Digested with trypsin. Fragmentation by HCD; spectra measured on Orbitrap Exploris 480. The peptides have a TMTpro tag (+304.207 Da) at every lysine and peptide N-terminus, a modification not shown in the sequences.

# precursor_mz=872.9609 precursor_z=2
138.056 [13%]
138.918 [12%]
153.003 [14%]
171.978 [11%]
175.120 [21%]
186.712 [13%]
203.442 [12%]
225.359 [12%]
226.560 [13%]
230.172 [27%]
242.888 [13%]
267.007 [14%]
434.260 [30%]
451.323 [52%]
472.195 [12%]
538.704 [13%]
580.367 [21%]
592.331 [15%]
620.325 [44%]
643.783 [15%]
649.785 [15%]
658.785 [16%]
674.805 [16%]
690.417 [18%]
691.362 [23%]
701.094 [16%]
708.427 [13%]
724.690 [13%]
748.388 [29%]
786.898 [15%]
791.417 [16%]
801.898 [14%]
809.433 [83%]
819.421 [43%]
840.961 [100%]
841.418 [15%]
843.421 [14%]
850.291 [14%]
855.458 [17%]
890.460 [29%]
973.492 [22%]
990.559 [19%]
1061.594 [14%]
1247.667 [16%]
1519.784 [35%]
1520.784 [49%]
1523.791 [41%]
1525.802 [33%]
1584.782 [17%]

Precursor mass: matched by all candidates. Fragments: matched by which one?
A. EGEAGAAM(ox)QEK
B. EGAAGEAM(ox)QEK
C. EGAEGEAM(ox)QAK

Answer: A
Matches among the b and y ions: 10 for A, 7 for B and 4 for C.

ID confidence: very high
Peak assignments: 434.260 (b1), 451.323 (y1), 580.367 (y2), 592.331 (a3), 620.325 (b3), 690.417 (y3-H2O), 691.362 (b4), 708.427 (y3), 748.388 (b5), 819.421 (b6), 840.961 (p-CH4SO²⁺), 855.458 (y4), 890.460 (b7), 973.492 (b8-CH4SO), 990.559 (y7-CH4SO), 1061.594 (y8-CH4SO), 1247.667 (y10-CH4SO)